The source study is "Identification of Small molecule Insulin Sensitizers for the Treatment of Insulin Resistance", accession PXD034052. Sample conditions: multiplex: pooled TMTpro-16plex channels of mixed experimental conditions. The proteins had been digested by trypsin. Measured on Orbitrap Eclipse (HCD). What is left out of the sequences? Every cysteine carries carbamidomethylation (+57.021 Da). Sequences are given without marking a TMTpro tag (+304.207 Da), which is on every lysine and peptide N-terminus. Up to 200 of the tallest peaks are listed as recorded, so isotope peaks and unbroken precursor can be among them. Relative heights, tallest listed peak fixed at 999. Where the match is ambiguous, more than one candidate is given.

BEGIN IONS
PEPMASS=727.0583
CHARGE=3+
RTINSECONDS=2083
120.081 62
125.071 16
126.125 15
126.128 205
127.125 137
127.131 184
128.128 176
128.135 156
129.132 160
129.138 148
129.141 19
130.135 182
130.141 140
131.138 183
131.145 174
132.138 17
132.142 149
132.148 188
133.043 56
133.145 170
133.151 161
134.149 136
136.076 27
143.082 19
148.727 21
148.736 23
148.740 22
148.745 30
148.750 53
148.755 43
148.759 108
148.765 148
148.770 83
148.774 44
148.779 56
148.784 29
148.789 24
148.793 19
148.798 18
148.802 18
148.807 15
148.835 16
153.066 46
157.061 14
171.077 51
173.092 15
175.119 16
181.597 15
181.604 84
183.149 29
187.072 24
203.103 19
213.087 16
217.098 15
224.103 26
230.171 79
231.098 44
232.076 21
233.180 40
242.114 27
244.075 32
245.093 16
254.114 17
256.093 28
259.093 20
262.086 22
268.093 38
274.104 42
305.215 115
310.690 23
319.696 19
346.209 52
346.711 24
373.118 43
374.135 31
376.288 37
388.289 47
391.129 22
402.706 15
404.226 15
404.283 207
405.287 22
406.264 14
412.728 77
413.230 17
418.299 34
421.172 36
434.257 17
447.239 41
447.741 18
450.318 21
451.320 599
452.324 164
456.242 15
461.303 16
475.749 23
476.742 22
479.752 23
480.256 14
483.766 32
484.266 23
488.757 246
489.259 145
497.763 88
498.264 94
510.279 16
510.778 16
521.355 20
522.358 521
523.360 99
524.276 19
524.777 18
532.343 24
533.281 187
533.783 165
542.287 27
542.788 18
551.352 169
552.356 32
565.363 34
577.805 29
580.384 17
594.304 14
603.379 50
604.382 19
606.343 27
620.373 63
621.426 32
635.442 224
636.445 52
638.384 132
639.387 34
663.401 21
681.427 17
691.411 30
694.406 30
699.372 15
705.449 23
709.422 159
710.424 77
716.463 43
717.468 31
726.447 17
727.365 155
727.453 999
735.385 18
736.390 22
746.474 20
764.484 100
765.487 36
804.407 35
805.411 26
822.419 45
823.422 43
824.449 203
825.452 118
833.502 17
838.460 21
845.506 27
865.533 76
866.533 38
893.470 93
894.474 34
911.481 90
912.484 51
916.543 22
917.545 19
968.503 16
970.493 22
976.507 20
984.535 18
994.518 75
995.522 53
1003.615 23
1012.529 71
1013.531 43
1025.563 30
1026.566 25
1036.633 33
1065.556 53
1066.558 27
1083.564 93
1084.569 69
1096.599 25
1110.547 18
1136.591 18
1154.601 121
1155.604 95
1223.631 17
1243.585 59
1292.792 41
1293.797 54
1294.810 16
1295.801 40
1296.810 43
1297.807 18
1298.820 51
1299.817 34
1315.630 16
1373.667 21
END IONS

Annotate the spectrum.
imm. F at 120.081, reporter ion at 126.125, reporter ion at 126.128, reporter ion at 127.125, reporter ion at 127.131, reporter ion at 128.128, reporter ion at 128.135, reporter ion at 129.132, reporter ion at 129.138, reporter ion at 129.141, reporter ion at 130.135, reporter ion at 130.141, reporter ion at 131.138, reporter ion at 131.145, reporter ion at 132.138, reporter ion at 132.142, reporter ion at 132.148, imm. C(cam) at 133.043, reporter ion at 133.145, reporter ion at 133.151, reporter ion at 134.149, internal-AA at 143.082, internal-TA at 173.092, internal-AN(+0.98) at 187.072, internal-TE-28 at 203.103, internal-TE-18 at 213.087, internal-TE at 231.098, internal-AC at 232.076, internal-CT-18 at 244.075, internal-SAN(+0.98)-18 at 256.093, internal-CT at 262.086, internal-SAN(+0.98) at 274.104, tag ion at 305.215, internal-CTE-18 at 373.118, a1 at 376.288, internal-CTE at 391.129, b1 at 404.283, b1 M+1 at 405.287, internal-FSAN(+0.98) at 421.172, y1 at 451.320, y1 M+1 at 452.324, y2 at 522.358, y2 M+1 at 523.360, b2 at 551.352, b2 M+1 at 552.356, b3-18 at 620.373, y3 at 635.442, y3 M+1 at 636.445, b3 at 638.384, b3 M+1 at 639.387, a4 at 681.427, b4-18 at 691.411, b4 at 709.422, b4 M+1 at 710.424, y4-18 at 746.474, y4 at 764.484, y4 M+1 at 765.487, b5 at 824.449, b5 M+1 at 825.452, y5 at 865.533, y5 M+1 at 866.533, b6-18 at 893.470, b6-18 M+1 at 894.474, b6 at 911.481, b6 M+1 at 912.484, a7 at 984.535, b7-18 at 994.518, b7-18 M+1 at 995.522, b7 at 1012.529, b7 M+1 at 1013.531, y6 at 1025.563, y6 M+1 at 1026.566, b8-18 at 1065.556, b8-18 M+1 at 1066.558, b8 at 1083.564, b8 M+1 at 1084.569, y7 at 1096.599, b9-18 at 1136.591, b9 at 1154.601, b9 M+1 at 1155.604

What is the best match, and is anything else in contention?
VFSAN(+0.98)STAACTELAK 99%

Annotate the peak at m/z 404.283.
That peak, m/z 404.283, is b1: the first residue (V), charge 1+.

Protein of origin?
Phosphoribosyl pyrophosphate synthase-associated protein 1 (Prpsap1, Q9D0M1), residues 10 to 24.

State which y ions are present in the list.
y1, y2, y3, y4, y5, y6 and y7.